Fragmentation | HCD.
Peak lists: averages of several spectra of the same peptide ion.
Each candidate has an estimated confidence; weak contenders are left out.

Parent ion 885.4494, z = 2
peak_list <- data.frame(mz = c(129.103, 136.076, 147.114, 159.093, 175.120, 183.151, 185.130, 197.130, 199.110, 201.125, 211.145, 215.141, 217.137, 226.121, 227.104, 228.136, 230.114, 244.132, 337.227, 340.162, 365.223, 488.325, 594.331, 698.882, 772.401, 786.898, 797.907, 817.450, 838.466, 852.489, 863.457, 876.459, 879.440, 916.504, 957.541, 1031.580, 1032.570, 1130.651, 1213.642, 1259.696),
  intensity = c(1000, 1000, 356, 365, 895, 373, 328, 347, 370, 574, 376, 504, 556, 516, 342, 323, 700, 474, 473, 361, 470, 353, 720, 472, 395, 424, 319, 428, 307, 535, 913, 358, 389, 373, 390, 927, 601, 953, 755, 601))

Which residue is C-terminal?
Arginine, i.e. R.

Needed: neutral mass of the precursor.
Result 1768.884 Da; calc: (m/z − 1.00728) × 2.

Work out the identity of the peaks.
175.120: y1 +R
488.325: y4 +TLV
817.450: y7 +VDD
1031.580: y9 +TL
1130.651: y10 +V
1259.696: y11 +E
698.882: y12^2 +H
201.125: b2 +SL
876.459: p-18^2
1032.570: y9 M+1

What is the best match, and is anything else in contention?
SLE(co2)HEVTLVDDTLVR
Certainty: 0.99